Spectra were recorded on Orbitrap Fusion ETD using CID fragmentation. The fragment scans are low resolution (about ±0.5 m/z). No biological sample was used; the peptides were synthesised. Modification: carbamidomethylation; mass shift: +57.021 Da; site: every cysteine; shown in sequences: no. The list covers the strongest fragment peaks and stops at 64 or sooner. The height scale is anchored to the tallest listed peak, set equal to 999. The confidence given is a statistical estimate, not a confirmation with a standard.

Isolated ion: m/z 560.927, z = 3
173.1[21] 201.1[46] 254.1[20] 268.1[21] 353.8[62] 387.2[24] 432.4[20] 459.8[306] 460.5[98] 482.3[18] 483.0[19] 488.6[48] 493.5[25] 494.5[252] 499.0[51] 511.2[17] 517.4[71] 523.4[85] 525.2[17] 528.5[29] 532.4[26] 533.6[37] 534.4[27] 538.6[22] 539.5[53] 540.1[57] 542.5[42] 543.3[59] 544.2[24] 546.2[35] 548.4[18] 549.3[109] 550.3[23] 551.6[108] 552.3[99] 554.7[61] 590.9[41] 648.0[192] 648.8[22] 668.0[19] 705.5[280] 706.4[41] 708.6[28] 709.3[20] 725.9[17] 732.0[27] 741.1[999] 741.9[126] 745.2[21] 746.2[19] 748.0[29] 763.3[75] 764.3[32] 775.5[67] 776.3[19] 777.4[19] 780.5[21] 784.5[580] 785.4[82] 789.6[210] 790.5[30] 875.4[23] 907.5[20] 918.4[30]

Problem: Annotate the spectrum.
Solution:
y7+	918.4
y7++	459.8
y9++	590.9
y10++	648.0
y11++	705.5
y12++	741.1
y12+++	494.5
y13++	784.5
y13+++	523.4
b2+	201.1
b4+	387.2
b7+	763.3
b3-H2O+	254.1
a2+	173.1
b7+ isotope	764.3

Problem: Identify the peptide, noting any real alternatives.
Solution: LSADNM(+15.99)DPDFVERR, high, 99%